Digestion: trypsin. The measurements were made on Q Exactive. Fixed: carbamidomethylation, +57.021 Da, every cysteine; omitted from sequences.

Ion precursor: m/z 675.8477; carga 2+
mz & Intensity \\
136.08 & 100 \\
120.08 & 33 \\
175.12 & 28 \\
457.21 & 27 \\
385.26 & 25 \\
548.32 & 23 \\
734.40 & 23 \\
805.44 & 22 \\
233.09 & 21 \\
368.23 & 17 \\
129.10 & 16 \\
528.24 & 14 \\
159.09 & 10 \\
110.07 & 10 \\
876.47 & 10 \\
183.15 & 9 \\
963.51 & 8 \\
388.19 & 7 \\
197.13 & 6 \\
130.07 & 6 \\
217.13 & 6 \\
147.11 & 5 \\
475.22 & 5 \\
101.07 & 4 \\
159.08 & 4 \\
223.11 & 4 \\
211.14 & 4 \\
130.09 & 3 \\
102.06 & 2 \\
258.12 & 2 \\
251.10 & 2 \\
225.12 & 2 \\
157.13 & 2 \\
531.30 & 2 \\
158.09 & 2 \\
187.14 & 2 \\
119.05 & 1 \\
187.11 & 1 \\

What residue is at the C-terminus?
R, arginine.

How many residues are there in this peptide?
Length: 11 residues.

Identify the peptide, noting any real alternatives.
[Gln->pyro-Glu]-QLYSAAWYPIR, 0.99

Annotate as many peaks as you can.
101.07 immonium Q; 136.08 immonium Y; 158.09 y1-17; 159.08 int(SA); 159.09 immonium W; 175.12 y1; 183.15 int(PI-28); 197.13 a2; 211.14 int(PI); 223.11 int(YS-28); 225.12 b2; 233.09 int(YS-18); 251.10 int(YS); 258.12 int(AW); 368.23 y3-17; 385.26 y3; 388.19 b3; 457.21 b4-18; 475.22 b4; 528.24 b5-18; 531.30 y4-17; 548.32 y4; 734.40 y5; 805.44 y6; 876.47 y7; 963.51 y8